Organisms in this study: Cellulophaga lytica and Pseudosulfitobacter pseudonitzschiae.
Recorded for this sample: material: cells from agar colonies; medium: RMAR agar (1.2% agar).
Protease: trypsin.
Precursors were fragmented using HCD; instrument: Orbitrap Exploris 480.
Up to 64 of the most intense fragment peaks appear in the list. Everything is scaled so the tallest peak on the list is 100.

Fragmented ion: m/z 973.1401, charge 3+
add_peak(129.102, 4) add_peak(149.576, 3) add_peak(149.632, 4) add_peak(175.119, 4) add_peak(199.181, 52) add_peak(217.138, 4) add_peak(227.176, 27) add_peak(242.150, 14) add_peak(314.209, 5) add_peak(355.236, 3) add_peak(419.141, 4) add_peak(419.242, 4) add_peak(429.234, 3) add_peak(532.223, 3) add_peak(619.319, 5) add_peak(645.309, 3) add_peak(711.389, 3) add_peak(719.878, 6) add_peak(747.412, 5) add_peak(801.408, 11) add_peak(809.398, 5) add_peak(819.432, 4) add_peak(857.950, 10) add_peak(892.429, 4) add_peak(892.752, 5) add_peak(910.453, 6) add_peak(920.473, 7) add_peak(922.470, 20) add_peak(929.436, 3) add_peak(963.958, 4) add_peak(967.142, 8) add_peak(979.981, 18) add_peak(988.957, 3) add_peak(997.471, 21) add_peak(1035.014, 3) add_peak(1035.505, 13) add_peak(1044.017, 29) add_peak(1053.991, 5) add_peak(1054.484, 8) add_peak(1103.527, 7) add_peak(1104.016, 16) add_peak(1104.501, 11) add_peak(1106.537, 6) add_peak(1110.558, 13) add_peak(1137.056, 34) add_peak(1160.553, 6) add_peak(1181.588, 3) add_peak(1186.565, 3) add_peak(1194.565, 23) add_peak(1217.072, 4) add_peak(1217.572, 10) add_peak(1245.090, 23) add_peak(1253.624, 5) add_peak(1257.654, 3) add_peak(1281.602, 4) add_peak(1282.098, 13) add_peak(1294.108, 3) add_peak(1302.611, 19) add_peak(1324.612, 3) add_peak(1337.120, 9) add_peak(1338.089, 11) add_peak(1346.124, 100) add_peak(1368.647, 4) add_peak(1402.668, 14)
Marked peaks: y1 +R at 175.119, y7 at 809.398, y8 +T at 910.453, y9 +S at 997.471, y10 +I at 1110.558, y11 +A at 1181.588, y13 2+ +RT at 719.878, y14 2+ +Y at 801.408, y15 2+ +I at 857.950, y16 2+ +E at 922.470, y17 2+ +D at 979.981, y18 2+ +Q at 1044.017, y19 2+ +W at 1137.056, y20 2+ +D at 1194.565, y21 2+ +T at 1245.090, y22 2+ +D at 1302.611, y23 2+ +S at 1346.124, y24 2+ +L at 1402.668, b2 +IL at 227.176, b3 +S at 314.209, b4 +D at 429.234, b6 +TD at 645.309, y8-H2O at 892.429, y18-H2O 2+ at 1035.014, y18-NH3 2+ at 1035.505, y22-NH3 2+ at 1294.108, y23-H2O 2+ at 1337.120, b19-NH3 2+ at 1103.527, a2 at 199.181, precursor-H2O 3+ at 967.142, int(SDTD) at 419.141
Proposed peptide: ILSDTDWQDEIYRTAISTNTNFSAR, high, 99%
PTMs: none | Calculated monoisotopic mass: 2916.3890 Da | Mass error: +3.3 ppm | Matched intensity: 72% | Bond coverage: 18 of 24 | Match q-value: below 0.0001 | Source protein: TonB-dependent receptor plug (Celly_2429, F0RHI0) | Position in protein: 304-328 | Measured neutral mass: 2916.398 Da | Order not fixed by the main ion series: R13-T14, N19-A24